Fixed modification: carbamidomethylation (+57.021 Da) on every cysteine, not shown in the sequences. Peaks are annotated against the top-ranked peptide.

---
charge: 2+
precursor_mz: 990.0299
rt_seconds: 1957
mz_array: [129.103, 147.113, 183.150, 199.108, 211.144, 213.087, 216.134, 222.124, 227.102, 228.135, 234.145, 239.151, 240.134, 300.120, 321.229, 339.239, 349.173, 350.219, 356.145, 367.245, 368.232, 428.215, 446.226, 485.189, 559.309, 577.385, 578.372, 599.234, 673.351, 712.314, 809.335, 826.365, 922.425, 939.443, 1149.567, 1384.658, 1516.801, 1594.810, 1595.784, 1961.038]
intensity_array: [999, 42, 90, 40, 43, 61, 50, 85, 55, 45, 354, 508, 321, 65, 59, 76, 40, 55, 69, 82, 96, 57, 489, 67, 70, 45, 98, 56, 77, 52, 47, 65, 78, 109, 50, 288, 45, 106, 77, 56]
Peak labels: y1 = 147.113, y2 = 234.145, y3 = 349.173, y4 = 446.226, y5 = 559.309, y6 = 673.351, y12 = 1384.658, y14 = 1594.810, y1-H2O = 129.103, y2-H2O = 216.134, y4-H2O = 428.215, b2-H2O = 239.151, b2-NH3 = 240.134, b3-H2O = 367.245, b3-NH3 = 368.232, b5-H2O = 577.385, b5-NH3 = 578.372, b13-NH3 = 1516.801, internal PI-CO = 183.150, internal PE-CO = 199.108, internal PI = 211.144, internal PD = 213.087, internal PE = 227.102, internal NL = 228.135, internal PDS = 300.120, internal KPI = 339.239, internal PEE = 356.145, internal PEEE = 485.189, internal PEEEN = 599.234, internal PEEENL = 712.314
Best match: QKKPIPEEENLNLPDSK
Conf.: firm, 99%
Other contenders: nothing close
Calculated mass: 1978.0371 Da
Error: +4.1 ppm
Bond coverage: 8 of 16
Order not fixed by the main ion series: Q1-K3, P4-I5, P6-L11

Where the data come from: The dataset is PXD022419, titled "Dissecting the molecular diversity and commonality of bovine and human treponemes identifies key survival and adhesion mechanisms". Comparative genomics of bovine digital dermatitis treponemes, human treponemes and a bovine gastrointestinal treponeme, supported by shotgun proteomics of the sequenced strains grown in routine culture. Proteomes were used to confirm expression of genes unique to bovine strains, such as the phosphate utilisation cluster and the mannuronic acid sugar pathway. Experimental condition: material: cell pellet. The protein sample was treated with trypsin for digestion. Mass spectrometer: Q Exactive.